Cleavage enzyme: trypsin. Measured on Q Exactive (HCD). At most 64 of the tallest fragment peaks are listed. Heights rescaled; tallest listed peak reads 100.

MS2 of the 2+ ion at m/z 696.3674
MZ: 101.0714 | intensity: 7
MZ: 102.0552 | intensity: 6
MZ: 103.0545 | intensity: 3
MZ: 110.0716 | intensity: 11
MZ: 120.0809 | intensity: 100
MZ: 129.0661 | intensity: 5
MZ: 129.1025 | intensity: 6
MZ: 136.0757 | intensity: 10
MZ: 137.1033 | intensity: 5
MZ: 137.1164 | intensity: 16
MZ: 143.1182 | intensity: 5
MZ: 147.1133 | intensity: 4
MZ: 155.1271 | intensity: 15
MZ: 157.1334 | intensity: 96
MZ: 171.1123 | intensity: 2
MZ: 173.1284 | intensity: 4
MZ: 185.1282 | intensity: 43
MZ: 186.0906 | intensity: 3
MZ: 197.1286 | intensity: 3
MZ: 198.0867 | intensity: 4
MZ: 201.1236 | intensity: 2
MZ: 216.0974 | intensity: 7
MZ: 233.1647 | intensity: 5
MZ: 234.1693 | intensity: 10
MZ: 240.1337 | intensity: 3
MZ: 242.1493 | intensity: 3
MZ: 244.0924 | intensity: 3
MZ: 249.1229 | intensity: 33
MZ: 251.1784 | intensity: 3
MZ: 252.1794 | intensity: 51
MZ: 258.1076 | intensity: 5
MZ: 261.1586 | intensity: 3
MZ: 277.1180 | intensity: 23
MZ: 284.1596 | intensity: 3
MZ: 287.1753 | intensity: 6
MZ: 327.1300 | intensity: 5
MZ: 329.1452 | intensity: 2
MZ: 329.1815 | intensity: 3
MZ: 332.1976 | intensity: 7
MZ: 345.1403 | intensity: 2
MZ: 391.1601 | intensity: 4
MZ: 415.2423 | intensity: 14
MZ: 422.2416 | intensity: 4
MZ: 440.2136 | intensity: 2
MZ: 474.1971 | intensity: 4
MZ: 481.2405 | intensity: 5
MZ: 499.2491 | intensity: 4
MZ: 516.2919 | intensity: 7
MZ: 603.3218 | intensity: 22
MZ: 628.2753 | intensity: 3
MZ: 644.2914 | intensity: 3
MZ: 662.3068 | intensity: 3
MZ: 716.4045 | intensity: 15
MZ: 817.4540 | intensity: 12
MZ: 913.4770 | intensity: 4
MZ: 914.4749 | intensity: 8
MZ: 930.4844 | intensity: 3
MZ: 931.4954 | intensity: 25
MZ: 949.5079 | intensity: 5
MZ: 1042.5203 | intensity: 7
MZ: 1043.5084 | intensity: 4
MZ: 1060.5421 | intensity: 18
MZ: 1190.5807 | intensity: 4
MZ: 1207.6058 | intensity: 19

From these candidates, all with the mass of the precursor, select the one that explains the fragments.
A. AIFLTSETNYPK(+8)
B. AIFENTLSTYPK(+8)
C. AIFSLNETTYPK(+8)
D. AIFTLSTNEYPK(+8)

Select B (AIFENTLSTYPK(+8)). How many b and y ions does each candidate match? 7 for A, 12 for B, 8 for C and 7 for D.

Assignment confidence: 0.99
Peaks accounted for: 155.1271 = y1, 252.1794 = y2, 415.2423 = y3, 516.2919 = y4, 603.3218 = y5, 716.4045 = y6, 817.4540 = y7, 931.4954 = y8, 1060.5421 = y9, 1207.6058 = y10, 185.1282 = b2, 332.1976 = b3, 137.1164 = y1-H2O, 234.1693 = y2-H2O, 913.4770 = y8-H2O, 914.4749 = y8-NH3, 1042.5203 = y9-H2O, 1043.5084 = y9-NH3, 1190.5807 = y10-NH3, 157.1334 = a2, 173.1284 = int LS-CO, 198.0867 = int NT-H2O, 201.1236 = int LS, 216.0974 = int NT, 233.1647 = int IF-CO, 244.0924 = int EN, 249.1229 = int FE-CO, 261.1586 = int IF, 277.1180 = int FE, 327.1300 = int ENT-H2O, 329.1815 = int NTL, 345.1403 = int ENT, 391.1601 = int FEN, 102.0552 = imm(E), 120.0809 = imm(F), 136.0757 = imm(Y)